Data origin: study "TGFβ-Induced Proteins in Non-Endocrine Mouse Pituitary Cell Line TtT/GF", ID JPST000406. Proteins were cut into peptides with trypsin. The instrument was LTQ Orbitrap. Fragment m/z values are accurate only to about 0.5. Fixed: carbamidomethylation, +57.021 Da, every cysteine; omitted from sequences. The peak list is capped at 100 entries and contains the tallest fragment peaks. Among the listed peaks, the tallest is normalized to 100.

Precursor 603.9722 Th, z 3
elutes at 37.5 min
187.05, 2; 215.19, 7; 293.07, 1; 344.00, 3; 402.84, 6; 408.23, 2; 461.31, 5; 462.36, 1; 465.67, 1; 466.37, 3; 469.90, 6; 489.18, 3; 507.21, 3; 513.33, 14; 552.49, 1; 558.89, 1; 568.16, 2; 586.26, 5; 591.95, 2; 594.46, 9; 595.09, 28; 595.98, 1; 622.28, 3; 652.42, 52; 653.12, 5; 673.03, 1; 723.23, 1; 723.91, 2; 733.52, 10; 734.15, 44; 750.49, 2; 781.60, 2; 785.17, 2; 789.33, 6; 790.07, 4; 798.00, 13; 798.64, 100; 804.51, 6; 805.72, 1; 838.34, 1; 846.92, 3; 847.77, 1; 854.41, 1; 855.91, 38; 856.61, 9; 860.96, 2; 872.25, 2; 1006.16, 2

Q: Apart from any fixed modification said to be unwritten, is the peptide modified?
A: Yes. Modification entry: a heavy SILAC label on K8 and a heavy SILAC label on K15.

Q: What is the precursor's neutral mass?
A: The neutral mass is 1808.895 Da, from (m/z − 1.00728) × 3.

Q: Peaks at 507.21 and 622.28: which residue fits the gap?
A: Observed difference: 115.07. Matching residue: aspartate (D). Residue mass: 115.03.

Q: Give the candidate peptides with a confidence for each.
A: VDEYDYSK(+6)PIQGQQK(+6) (secure)

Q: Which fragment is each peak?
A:
* 466.37 = y4
* 594.46 = y5
* 804.51 = y7
* 402.84 = y7²⁺
* 469.90 = y8²⁺
* 513.33 = y9²⁺
* 595.09 = y10²⁺
* 652.42 = y11²⁺
* 734.15 = y12²⁺
* 798.64 = y13²⁺
* 855.91 = y14²⁺
* 215.19 = b2
* 507.21 = b4
* 622.28 = b5
* 846.92 = y14-H2O²⁺
* 489.18 = b4-H2O

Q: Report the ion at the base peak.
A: Ion y13²⁺ is the peak at m/z 798.64: the last 13 residues (EYDYSKPIQGQQK), charge 2+.